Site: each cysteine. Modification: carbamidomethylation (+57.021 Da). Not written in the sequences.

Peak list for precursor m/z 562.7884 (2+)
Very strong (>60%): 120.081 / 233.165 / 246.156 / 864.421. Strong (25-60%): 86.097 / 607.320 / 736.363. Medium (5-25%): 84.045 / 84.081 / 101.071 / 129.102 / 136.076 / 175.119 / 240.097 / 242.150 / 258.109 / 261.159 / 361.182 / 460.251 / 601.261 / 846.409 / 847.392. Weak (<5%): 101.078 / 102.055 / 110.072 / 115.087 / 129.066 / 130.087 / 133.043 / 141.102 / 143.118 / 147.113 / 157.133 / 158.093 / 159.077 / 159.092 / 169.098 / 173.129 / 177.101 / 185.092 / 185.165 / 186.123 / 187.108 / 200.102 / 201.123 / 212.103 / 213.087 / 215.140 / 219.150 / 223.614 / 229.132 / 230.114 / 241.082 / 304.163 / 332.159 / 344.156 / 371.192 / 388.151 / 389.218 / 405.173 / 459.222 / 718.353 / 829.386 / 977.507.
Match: FIQEFVDAR
Assignment confidence: high, 99%
Other candidates: n/a
Elemental formula: C52H77N13O15
Monoisotopic mass: 1123.5662 Da
Matched intensity: 86%
Annotated peaks: 84.05 (immonium E-H2O), 86.10 (immonium L/I), 101.07 (immonium Q), 102.06 (immonium E), 120.08 (immonium F), 158.09 (y1-NH3), 175.12 (y1), 229.13 (y2-NH3), 230.11 (int QE-CO), 233.17 (a2), 240.10 (int QE-H2O), 242.15 (int IQ), 246.16 (y2), 258.11 (int QE), 261.16 (b2), 304.16 (y5^2), 344.16 (y3-NH3), 361.18 (y3), 371.19 (int IQE), 389.22 (b3), 460.25 (y4), 607.32 (y5), 718.35 (y6-H2O), 736.36 (y6), 846.41 (y7-H2O), 847.39 (y7-NH3), 864.42 (y7), 977.51 (y8)

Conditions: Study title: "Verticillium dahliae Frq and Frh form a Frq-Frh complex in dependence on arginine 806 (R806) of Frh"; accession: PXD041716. The sample comes from Verticillium dahliae JR2. The study tests whether the clock proteins Frq and Frh of the plant pathogenic fungus Verticillium dahliae form a complex, and whether this depends on arginine 806 of Frh. GFP pull-downs from strains expressing Frh-GFP or Frh(R806H)-GFP were compared with a wild-type control carrying free GFP, in three biological replicates. Digestion enzyme: trypsin. Mass spectrometer: Q Exactive HF. Processing: isotope clusters collapsed and converted to charge 1; other peaks left as measured.